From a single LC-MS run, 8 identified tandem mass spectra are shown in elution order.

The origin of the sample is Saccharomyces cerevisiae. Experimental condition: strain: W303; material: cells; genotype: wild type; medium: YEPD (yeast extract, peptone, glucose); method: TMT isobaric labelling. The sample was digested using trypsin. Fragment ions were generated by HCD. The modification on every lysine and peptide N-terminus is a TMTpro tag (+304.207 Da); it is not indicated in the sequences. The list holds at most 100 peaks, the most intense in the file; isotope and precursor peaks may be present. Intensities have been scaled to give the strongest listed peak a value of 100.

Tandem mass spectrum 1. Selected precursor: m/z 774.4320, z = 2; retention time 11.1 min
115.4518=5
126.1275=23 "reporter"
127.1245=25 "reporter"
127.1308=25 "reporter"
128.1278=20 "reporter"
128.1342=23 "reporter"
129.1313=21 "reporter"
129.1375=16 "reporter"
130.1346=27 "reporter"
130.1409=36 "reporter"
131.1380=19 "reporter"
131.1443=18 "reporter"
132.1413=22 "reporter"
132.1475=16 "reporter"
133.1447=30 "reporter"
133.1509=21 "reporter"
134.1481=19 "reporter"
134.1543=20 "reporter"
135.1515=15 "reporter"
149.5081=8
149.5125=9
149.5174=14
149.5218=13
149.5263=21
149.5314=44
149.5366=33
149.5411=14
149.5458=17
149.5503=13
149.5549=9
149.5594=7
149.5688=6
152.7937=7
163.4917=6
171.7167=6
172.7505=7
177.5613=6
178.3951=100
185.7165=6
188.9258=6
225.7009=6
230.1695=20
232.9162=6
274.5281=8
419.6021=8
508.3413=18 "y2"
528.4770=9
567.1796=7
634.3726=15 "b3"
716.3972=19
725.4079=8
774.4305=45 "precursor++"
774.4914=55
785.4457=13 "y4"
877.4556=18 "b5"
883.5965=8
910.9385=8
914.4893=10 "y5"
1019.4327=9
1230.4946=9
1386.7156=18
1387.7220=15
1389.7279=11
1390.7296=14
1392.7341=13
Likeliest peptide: TLDENYGK
Certainty: very likely, 90%
Competing matches: none
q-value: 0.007 | Protein: Farnesyl pyrophosphate synthase (ERG20, P08524) | Stretches of unproven order: T1-D3, G7-K8

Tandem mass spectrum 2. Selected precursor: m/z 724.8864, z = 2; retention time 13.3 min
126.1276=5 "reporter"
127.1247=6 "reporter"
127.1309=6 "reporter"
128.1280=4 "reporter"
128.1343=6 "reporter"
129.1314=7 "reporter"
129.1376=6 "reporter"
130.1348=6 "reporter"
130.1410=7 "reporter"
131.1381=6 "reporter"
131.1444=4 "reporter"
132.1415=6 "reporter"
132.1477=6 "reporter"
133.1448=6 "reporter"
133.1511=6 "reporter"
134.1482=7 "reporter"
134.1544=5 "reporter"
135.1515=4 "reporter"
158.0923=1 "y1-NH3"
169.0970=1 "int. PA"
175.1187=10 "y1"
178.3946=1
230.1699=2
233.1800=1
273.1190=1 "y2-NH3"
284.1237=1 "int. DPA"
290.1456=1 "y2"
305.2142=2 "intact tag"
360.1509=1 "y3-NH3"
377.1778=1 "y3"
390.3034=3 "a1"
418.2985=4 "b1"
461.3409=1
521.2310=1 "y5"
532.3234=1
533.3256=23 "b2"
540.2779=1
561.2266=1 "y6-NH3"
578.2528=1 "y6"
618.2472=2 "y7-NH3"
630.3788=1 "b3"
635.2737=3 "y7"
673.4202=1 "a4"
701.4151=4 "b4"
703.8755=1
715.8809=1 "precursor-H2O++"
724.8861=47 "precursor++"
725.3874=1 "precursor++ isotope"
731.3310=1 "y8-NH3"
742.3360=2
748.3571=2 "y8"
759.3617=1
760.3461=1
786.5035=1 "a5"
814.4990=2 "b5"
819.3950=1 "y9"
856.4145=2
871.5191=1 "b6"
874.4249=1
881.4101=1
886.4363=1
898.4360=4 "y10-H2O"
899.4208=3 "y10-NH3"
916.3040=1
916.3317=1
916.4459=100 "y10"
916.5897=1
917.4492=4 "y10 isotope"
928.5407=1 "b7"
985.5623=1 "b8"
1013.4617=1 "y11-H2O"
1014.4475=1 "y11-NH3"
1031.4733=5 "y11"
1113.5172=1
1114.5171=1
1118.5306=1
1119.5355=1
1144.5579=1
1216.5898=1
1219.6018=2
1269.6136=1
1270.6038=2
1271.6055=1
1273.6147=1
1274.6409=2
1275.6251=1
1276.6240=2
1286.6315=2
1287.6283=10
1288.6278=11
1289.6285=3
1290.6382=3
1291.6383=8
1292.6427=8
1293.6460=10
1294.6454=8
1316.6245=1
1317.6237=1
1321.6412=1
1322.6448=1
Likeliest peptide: LDPALGGGSSDR
Certainty: very likely, 90%
Competing matches: none
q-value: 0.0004 | Protein: Eukaryotic translation initiation factor 4B (TIF3, P34167) | Stretches of unproven order: none

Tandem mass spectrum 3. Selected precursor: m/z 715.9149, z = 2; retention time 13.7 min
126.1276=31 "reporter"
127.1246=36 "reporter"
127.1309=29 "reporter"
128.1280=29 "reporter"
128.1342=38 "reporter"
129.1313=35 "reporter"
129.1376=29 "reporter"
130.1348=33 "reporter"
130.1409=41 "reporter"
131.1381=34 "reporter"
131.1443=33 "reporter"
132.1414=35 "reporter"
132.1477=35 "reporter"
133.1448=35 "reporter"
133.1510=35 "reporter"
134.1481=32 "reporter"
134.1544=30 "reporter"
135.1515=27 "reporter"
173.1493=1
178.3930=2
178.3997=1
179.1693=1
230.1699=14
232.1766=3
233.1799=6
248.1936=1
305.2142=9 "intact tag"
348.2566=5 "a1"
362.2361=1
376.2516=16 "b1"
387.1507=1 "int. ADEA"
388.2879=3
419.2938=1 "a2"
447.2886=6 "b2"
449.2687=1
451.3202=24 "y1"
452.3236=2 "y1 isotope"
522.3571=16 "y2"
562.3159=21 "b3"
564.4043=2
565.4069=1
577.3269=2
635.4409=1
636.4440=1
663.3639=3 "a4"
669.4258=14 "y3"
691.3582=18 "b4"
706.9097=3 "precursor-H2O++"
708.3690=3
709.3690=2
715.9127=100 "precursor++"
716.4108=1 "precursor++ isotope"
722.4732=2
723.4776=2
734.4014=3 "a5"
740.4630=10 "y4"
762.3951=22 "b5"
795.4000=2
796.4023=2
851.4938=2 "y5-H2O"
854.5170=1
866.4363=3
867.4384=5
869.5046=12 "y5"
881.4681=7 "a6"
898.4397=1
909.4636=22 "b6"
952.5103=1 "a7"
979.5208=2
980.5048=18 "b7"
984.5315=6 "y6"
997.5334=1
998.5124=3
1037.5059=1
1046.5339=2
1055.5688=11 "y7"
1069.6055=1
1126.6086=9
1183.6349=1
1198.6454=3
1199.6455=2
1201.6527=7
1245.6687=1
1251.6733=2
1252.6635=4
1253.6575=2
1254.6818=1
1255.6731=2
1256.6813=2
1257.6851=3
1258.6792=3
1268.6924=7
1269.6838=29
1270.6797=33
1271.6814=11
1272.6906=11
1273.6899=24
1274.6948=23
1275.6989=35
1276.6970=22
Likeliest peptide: AADEAFAK
Certainty: very likely, 90%
Competing matches: none
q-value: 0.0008 | Stretches of unproven order: none

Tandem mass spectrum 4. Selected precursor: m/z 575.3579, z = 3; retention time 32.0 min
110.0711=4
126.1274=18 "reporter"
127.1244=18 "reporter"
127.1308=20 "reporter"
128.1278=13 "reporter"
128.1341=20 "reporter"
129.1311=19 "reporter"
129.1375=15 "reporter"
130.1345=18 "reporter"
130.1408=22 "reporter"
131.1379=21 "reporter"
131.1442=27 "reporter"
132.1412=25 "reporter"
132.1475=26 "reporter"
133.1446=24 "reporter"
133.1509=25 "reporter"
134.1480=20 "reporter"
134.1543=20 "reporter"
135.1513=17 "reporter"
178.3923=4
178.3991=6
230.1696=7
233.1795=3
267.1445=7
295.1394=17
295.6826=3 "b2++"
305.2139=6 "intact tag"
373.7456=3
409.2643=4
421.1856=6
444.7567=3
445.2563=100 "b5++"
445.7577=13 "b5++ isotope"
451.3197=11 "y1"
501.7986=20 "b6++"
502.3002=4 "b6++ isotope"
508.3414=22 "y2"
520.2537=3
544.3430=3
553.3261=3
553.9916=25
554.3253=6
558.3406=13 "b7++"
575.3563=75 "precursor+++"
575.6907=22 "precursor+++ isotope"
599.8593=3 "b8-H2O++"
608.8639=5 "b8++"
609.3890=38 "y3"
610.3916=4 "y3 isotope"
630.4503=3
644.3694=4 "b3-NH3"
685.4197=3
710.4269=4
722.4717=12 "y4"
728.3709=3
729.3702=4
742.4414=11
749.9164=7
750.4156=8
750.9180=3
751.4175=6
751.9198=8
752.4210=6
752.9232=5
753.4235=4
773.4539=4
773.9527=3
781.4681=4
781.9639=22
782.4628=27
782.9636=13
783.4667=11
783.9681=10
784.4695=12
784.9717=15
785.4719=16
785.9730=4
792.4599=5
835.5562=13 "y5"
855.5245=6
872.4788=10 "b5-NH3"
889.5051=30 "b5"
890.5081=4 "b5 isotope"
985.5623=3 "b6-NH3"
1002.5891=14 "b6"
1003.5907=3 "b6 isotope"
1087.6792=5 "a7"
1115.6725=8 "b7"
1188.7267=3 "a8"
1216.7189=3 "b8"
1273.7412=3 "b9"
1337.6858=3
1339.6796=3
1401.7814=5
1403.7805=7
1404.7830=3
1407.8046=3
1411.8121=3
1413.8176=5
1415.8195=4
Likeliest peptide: REAIDIITGK
Certainty: near certain, 99%
Competing matches: none
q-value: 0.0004 | Protein: Phospho-2-dehydro-3-deoxyheptonate aldolase, tyrosine-inhibited (ARO4, P32449) | Stretches of unproven order: R1-E2, A3-D5

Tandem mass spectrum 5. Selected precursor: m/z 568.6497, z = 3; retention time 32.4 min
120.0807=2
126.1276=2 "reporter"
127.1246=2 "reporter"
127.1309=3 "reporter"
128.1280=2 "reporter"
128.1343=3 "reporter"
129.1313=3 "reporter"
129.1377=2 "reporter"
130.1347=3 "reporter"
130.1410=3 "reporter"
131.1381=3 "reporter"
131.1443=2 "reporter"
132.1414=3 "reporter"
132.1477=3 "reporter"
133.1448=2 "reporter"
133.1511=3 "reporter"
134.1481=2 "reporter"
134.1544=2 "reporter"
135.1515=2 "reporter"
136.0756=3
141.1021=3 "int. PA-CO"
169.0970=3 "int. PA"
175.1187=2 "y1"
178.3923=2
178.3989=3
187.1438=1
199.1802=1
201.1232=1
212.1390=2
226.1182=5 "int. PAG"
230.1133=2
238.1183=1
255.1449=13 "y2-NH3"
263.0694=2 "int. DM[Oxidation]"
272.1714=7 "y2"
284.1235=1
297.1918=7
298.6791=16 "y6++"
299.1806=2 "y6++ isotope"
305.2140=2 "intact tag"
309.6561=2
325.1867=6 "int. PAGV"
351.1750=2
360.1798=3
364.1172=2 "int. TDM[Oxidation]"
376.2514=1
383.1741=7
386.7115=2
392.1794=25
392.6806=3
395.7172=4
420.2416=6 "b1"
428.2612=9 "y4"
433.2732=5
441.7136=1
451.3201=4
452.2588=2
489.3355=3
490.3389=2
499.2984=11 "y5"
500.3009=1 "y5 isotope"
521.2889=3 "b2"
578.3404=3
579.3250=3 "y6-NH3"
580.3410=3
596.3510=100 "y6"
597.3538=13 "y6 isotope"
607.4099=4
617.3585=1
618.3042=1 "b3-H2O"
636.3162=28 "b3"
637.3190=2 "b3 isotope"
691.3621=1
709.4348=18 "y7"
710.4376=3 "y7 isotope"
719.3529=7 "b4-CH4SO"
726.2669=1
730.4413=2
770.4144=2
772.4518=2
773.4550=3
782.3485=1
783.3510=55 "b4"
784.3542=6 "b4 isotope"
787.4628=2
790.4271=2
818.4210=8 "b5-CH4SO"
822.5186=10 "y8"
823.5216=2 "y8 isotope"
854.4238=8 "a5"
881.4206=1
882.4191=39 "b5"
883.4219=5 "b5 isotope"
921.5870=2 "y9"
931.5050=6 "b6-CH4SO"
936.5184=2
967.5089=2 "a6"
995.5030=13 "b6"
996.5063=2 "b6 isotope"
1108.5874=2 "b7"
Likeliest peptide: DTDM[Oxidation]VLIPAGVPR
Certainty: near certain, 99%
Competing matches: none
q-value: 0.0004 | Protein: Malate dehydrogenase, mitochondrial (MDH1, P17505) | Stretches of unproven order: G10-V11

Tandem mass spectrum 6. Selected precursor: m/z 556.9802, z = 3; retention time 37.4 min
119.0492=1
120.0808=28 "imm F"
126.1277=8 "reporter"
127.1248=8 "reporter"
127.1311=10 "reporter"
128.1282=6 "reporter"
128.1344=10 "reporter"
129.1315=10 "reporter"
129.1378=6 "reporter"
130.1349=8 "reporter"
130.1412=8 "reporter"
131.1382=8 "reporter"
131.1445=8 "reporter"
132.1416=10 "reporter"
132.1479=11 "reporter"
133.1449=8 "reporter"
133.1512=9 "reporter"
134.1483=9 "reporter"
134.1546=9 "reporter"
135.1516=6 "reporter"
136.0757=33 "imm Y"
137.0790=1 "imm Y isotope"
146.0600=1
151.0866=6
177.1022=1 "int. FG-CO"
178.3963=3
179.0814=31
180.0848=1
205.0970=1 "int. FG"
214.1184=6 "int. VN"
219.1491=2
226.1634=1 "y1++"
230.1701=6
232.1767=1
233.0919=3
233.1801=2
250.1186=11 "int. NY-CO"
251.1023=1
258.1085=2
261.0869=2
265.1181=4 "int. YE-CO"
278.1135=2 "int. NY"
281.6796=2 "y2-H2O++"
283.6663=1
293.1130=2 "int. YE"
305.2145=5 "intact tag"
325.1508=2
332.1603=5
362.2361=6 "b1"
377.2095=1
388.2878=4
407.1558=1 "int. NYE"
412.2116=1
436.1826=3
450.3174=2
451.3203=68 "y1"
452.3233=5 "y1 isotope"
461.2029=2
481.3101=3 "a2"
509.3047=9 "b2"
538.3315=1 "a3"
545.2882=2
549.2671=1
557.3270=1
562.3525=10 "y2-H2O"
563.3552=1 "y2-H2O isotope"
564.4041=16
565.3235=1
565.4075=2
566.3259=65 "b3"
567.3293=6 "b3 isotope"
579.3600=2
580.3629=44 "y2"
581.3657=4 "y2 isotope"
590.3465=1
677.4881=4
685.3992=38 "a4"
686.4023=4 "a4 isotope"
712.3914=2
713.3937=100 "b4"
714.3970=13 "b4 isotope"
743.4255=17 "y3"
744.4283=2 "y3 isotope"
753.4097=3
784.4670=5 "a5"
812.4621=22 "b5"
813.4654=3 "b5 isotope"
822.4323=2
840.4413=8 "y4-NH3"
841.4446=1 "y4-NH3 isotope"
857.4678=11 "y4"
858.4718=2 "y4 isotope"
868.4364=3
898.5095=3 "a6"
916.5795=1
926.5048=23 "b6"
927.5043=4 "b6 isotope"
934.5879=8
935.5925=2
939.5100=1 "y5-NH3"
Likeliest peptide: GFGFVNYEK
Certainty: near certain, 99%
Competing matches: none
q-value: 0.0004 | Protein: Polyadenylate-binding protein, cytoplasmic and nuclear (PAB1, P04147) | Stretches of unproven order: none

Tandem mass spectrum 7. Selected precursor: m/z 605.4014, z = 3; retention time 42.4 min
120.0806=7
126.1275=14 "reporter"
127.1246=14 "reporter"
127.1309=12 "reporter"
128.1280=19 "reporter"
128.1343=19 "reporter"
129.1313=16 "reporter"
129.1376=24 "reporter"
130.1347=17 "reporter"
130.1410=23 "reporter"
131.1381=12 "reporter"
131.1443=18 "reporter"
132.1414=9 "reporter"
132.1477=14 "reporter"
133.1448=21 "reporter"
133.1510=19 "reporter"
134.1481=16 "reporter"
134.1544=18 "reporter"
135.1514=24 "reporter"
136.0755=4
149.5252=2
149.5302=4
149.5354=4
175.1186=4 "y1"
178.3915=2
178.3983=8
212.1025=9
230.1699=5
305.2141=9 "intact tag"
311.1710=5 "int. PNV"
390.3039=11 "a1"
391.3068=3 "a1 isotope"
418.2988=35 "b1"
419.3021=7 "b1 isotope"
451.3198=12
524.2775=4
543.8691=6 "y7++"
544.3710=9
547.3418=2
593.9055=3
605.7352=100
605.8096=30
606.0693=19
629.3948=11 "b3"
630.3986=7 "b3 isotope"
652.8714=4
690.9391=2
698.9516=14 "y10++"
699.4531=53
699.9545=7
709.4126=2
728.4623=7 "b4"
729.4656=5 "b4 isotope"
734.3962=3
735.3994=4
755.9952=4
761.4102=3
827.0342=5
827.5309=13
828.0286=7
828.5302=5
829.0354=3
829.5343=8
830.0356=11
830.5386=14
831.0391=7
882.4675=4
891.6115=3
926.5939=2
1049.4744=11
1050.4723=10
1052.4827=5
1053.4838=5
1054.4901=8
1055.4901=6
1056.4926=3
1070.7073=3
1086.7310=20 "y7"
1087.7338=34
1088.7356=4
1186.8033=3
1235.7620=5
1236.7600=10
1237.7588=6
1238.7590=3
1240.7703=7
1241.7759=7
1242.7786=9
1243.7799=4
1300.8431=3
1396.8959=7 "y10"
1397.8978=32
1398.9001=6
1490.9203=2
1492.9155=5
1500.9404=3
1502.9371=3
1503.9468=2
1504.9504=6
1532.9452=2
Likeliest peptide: IPNVPVIVKAR
Certainty: near certain, 99%
Competing matches: none
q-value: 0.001 | Protein: Large ribosomal subunit protein uL15 (RPL28, P02406) | Stretches of unproven order: P2-N3, P5-A10

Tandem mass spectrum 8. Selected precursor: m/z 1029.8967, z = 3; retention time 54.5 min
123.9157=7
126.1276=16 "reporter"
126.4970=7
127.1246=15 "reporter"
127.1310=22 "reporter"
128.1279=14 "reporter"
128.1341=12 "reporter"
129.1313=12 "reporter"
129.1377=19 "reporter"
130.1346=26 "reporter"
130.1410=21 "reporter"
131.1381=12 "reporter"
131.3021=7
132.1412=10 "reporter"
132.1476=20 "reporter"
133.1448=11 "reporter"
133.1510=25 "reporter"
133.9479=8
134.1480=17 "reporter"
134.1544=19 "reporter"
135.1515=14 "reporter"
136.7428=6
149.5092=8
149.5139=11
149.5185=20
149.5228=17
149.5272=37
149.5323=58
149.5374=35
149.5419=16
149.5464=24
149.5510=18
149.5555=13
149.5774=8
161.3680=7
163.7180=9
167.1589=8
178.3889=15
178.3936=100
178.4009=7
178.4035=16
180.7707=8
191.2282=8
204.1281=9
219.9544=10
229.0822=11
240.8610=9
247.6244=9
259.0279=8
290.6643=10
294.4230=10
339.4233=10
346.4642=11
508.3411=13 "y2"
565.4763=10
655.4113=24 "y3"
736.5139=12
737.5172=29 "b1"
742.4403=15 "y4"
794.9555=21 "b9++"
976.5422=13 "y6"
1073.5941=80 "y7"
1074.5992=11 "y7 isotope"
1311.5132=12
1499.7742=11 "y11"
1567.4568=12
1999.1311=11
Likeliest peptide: KPFSFGTSQPNNTPSFSFGK
Certainty: very likely, 90%
Competing matches: none
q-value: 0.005 | Protein: Nucleoporin NUP2 (NUP2, P32499) | Stretches of unproven order: P2-Q9, P10-T13, S15-F16, G19-K20